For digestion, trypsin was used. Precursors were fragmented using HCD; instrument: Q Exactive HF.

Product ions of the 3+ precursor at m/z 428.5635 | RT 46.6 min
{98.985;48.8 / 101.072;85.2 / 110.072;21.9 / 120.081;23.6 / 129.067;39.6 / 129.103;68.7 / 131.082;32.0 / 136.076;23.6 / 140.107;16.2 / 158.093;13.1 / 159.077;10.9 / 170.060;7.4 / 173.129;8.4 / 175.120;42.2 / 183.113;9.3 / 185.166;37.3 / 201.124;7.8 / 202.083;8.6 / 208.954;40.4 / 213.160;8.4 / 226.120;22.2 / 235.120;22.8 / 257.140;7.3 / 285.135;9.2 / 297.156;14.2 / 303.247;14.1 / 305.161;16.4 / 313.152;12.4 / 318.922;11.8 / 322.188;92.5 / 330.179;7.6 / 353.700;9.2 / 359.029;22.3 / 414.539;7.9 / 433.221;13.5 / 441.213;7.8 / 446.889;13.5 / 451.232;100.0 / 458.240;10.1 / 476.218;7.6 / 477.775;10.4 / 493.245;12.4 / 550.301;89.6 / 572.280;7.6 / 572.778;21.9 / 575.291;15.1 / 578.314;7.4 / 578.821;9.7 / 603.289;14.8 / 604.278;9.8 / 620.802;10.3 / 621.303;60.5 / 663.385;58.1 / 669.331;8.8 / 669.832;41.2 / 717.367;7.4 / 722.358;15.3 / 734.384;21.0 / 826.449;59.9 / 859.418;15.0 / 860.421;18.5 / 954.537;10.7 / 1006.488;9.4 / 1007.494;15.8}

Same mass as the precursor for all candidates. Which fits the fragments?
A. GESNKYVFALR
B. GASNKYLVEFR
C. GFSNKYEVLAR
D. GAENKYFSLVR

B fits best. Matched b and y ion counts: 1 for A, 14 for B, 1 for C and 3 for D.

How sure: 99%
Fragment matches: 175.12: y1, 322.19: y2, 451.23: y3, 226.12: y3^2, 550.30: y4, 663.39: y5, 826.45: y6, 954.54: y7, 477.78: y7^2, 578.31: y9^2, 129.07: b2, 458.24: b5, 621.30: b6, 734.38: b7, 158.09: y1-NH3, 305.16: y2-NH3, 433.22: y3-H2O, 441.21: b5-NH3, 603.29: b6-H2O, 604.28: b6-NH3, 101.07: a2, 131.08: internal AS-CO, 159.08: internal AS, 185.17: internal LV-CO, 202.08: internal SN, 213.16: internal LV, 330.18: internal SNK, 493.25: internal SNKY, 120.08: imm F, 136.08: imm Y, 578.82: y9^2 iso1